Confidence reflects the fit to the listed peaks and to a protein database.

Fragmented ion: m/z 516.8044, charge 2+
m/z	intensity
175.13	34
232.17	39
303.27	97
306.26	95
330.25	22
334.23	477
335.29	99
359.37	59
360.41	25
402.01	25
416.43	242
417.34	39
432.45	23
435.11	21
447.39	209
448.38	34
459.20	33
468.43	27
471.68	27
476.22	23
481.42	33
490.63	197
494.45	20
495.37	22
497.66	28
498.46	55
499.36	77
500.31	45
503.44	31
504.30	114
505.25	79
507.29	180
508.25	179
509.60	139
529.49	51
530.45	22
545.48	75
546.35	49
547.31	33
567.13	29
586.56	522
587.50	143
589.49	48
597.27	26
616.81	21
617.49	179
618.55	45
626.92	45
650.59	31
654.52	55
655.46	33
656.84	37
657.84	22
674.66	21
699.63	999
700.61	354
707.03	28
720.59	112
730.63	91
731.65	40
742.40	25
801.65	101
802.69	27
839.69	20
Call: FWIGLIAGR, 0.99
Theoretical neutral mass: 1031.5916 Da
Precursor mass error: +2.5 ppm
Backbone bonds with an ion: 6 of 8
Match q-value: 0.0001
Protein's organism: Selaginella moellendorffii
Measured neutral mass: 1031.594 Da
Order not fixed by the main ion series: F1-W2, G8-R9
Labelled peaks: 303.27 (y3+); 306.26 (a2+); 334.23 (b2+); 416.43 (y4+); 417.34 (y4+ iso1); 447.39 (b3+); 448.38 (b3+ iso1); 504.30 (b4+); 529.49 (y5+); 530.45 (y5+ iso1); 586.56 (y6+); 587.50 (y6+ iso1); 589.49 (a5+); 617.49 (b5+); 618.55 (b5+ iso1); 699.63 (y7+); 700.61 (y7+ iso1); 730.63 (b6+); 731.65 (b6+ iso1); 801.65 (b7+); 802.69 (b7+ iso1)

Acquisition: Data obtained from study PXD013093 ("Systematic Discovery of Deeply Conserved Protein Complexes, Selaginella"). The sample was prepared from Selaginella moellendorffii. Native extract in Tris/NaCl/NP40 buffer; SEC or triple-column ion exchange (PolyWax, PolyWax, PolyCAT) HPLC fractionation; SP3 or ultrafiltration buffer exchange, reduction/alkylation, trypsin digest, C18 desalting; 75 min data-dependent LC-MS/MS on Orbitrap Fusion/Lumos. The proteins were cleaved with trypsin. Measurements were performed with Orbitrap Fusion Lumos as the instrument. Fragments were measured at unit resolution, so match them within 0.5 m/z.